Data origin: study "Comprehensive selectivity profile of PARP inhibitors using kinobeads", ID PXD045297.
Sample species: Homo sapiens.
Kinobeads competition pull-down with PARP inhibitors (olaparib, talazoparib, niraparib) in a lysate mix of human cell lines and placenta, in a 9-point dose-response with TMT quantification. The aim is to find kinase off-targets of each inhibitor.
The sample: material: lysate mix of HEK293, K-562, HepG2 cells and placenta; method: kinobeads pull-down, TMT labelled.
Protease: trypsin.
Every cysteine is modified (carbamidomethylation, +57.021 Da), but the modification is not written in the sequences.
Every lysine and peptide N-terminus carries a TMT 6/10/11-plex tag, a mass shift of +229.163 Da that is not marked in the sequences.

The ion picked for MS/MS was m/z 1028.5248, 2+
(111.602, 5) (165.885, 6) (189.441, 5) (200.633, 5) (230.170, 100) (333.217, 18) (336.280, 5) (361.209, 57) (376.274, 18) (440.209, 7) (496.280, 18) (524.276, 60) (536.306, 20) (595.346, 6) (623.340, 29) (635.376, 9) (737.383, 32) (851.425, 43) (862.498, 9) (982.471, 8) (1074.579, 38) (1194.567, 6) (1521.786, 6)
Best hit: MYVNNMPDLNVCK
Estimated confidence: very high, 99%
Could also be: nothing close
Modified residues: only the fixed ones
Theoretical neutral mass: 2055.0357 Da
Bond coverage: 10 of 12
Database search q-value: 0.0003
Protein match: BMP-2-inducible protein kinase (BMP2K, Q9NSY1)
Position in protein: 81-93
Taxon: Homo sapiens
Precursor neutral mass: 2055.035 Da
Fragment annotation: 230.170: cleaved tag | 524.276: b(2) | 361.209: b(1) | 851.425: b(5) | 1074.579: y(7) | 737.383: b(4) | 623.340: b(3) | 536.306: y(2) | 376.274: y(1) | 496.280: a(2) | 333.217: a(1) | 862.498: y(5) | 635.376: y(3) | 982.471: b(6) | 440.209: PDLN internal | 595.346: a(3)